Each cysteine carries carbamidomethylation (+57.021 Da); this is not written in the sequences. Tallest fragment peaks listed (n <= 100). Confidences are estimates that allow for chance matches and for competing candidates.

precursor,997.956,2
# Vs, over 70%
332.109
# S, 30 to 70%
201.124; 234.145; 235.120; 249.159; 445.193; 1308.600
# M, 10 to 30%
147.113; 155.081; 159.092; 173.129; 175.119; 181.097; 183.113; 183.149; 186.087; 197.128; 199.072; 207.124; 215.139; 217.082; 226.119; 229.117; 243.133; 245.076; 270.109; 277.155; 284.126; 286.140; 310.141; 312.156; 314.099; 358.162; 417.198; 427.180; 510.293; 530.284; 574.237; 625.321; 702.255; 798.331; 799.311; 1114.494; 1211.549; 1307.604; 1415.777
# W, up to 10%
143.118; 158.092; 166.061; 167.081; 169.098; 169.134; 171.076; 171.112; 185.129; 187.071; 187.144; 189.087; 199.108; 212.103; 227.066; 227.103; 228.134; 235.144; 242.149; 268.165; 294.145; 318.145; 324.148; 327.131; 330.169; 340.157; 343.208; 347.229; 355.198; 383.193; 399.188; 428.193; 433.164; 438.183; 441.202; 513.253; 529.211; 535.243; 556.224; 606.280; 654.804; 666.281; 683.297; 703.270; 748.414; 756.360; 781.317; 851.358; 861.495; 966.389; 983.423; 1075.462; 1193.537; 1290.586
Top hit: ISEDIEPPN[Deamidated]GWMDYLSK - 90%
Theoretical neutral mass: 1993.8979 Da
Intensity explained: 44%
Backbone bonds with an ion: 12 of 16
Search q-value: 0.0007
Measured neutral mass: 1993.897 Da
Peak labels: 147.113 is y1; 159.092 is W immonium; 173.129 is a2; 183.113 is b2-H2O; 201.124 is b2; 234.145 is y2; 270.109 is int. PN[Deamidated]G; 310.141 is int. PPN[Deamidated]; 312.156 is b3-H2O; 314.099 is int. SED-H2O; 330.169 is b3; 332.109 is int. SED; 347.229 is y3; 358.162 is int. EDI; 417.198 is a4; 427.180 is b4-H2O; 445.193 is b4; 510.293 is y4; 606.280 is y10++; 625.321 is y5; 654.804 is y11++; 702.255 is int. PN[Deamidated]GWMD; 756.360 is y6; 1114.494 is y9; 1193.537 is y10-H2O; 1211.549 is y10; 1290.586 is y11-H2O; 1308.600 is y11

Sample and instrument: For digestion, trypsin was used. Which fragmentation method? HCD.